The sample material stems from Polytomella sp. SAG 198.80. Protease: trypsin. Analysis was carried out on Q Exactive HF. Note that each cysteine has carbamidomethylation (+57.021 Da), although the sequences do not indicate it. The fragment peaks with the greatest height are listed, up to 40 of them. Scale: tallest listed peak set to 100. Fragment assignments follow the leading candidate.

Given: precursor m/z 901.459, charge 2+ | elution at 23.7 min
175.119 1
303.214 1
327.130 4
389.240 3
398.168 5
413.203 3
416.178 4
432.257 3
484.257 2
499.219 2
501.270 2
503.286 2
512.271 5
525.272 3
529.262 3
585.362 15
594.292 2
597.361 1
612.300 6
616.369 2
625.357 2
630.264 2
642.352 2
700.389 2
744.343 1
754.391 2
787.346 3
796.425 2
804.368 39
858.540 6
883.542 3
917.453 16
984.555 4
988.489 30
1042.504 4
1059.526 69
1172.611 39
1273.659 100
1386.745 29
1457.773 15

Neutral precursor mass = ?
1800.903 Da, which is the difference m/z − 1.00728 multiplied by 2.

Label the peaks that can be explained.
y_1 175.119 | y_2 303.214 | b_4-H2O 327.130 | b_5-H2O 398.168 | b_5 416.178 | y_3 432.257 | a_6 501.270 | b_6 529.262 | b_7-H2O 612.300 | y_6-NH3 787.346 | b_9-H2O 796.425 | y_6 804.368 | y_7 917.453 | y_8 988.489 | y_9-NH3 1042.504 | y_9 1059.526 | y_10 1172.611 | y_11 1273.659 | y_12 1386.745 | y_13 1457.773

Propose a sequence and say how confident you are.
  ESGAAITIAALPCDEKR (99%)

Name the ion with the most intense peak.
The m/z 1273.659 peak is y_11, meaning the last 11 residues (TIAALPCDEKR), charge 1+.

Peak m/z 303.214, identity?
The ion y_2 gives the peak at m/z 303.214; it corresponds to the last 2 residues (KR), charge 1+.

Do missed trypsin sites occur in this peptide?
Total missed: 1 (after K16).